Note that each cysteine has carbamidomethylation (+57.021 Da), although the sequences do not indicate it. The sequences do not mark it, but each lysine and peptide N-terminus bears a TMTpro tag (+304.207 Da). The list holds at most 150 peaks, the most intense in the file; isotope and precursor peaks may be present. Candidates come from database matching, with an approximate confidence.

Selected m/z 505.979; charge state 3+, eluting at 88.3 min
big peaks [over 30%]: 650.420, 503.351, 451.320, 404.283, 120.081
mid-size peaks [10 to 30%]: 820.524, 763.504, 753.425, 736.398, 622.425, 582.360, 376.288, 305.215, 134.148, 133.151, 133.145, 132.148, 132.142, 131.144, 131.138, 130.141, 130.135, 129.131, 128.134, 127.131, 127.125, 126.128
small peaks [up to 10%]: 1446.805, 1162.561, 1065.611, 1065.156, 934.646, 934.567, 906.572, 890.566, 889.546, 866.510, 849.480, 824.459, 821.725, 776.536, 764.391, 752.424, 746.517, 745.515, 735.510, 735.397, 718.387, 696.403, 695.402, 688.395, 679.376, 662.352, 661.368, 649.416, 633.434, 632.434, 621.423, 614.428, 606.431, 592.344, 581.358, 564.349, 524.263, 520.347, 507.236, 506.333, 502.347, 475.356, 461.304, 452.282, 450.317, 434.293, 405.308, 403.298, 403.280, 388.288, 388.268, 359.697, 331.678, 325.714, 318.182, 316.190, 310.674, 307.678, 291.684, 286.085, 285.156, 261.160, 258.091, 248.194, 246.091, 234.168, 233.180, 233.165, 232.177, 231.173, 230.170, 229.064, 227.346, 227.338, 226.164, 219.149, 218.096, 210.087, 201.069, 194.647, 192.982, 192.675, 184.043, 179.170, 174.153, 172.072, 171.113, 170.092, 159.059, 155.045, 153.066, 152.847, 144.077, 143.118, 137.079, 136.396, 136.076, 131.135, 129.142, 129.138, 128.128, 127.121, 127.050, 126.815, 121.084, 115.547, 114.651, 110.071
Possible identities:
  VVFLGNMK 99%
Modifications: only the fixed ones; Calculated mass: 1514.9140 Da; Explained intensity: 89%; Cleavages seen: 7 of 7; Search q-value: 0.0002; Source protein: Coronin (Coro2b, F1LMV9); Measured neutral mass: 1514.915 Da
What each peak is: 451.32 y1 +K, 226.16 y1^2+, 582.36 y2 +M, 291.68 y2^2+, 696.40 y3 +N, 753.43 y4 +G, 866.51 y5 +L, 404.28 b1 +V, 503.35 b2 +V, 650.42 b3 +F, 763.50 b4 +L, 820.52 b5 +G, 934.57 b6 +N, 1065.61 b7 +M, 434.29 y1-NH3, 564.35 y2-H2O, 679.38 y3-NH3, 736.40 y4-NH3, 849.48 y5-NH3, 376.29 a1, 475.36 a2, 622.43 a3, 735.51 a4, 906.57 a6, 143.12 int LG-CO, 144.08 int GN-CO, 171.11 int LG, 172.07 int GN, 218.10 int NM-CO, 233.17 int FL-CO, 246.09 int NM, 261.16 int FL, 285.16 int LGN, 318.18 int FLG, 120.08 F immonium, 305.22 cleaved tag, 126.13 reporter ion, 127.12 reporter ion, 127.13 reporter ion, 127.13 reporter ion, 128.13 reporter ion, 128.13 reporter ion, 129.13 reporter ion, 129.14 reporter ion, 129.14 reporter ion, 130.14 reporter ion, 130.14 reporter ion, 131.14 reporter ion, 131.14 reporter ion, 131.14 reporter ion, 132.14 reporter ion, 132.15 reporter ion, 133.15 reporter ion, 133.15 reporter ion, 134.15 reporter ion, 121.08 F immonium 13C, 234.17 int FL-CO 13C

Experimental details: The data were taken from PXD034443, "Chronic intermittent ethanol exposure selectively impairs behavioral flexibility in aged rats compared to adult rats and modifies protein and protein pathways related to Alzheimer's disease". The material is from Rattus norvegicus. Recorded for this sample: material: hippocampus; time: young adult (8 weeks old at start); tmt mix: ethanol gavage and water gavage rats; fraction: 1. Proteins were subjected to digestion with trypsin. These spectra were measured on Q Exactive HF.